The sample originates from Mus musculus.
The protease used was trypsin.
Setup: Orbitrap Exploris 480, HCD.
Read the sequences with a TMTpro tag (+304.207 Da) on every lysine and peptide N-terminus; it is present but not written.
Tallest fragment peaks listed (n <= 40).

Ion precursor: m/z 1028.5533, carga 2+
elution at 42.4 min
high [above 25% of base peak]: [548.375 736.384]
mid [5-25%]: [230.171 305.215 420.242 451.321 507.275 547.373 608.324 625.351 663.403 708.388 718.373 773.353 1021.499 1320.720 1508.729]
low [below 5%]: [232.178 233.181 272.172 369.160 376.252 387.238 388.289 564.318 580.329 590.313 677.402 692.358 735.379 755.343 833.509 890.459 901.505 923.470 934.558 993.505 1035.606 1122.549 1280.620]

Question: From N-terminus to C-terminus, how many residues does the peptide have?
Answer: 14 amino acid residues.

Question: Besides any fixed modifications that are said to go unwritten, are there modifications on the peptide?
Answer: Nope.

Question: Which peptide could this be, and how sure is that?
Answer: DSTQPGMTTGLDPK (prob. 0.99)

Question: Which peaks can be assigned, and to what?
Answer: {"cleaved tag": 305.215, "b1": 420.242, "y1": 451.321, "b2": 507.275, "y2": 548.375, "a3": 580.329, "b3-H2O": 590.313, "b3": 608.324, "y3": 663.403, "a4": 708.388, "b4-H2O": 718.373, "b4": 736.384, "y5": 833.509, "b6": 890.459, "y6": 934.558, "a7": 993.505, "b7": 1021.499, "y7": 1035.606, "b8": 1122.549, "b10": 1280.620, "y10": 1320.720, "b12": 1508.729}

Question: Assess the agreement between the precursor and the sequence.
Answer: The calculated m/z is 1028.5475, so the error is +5.7 ppm.

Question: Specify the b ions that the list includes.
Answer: b1, b2, b3, b4, b6, b7, b8, b10 and b12.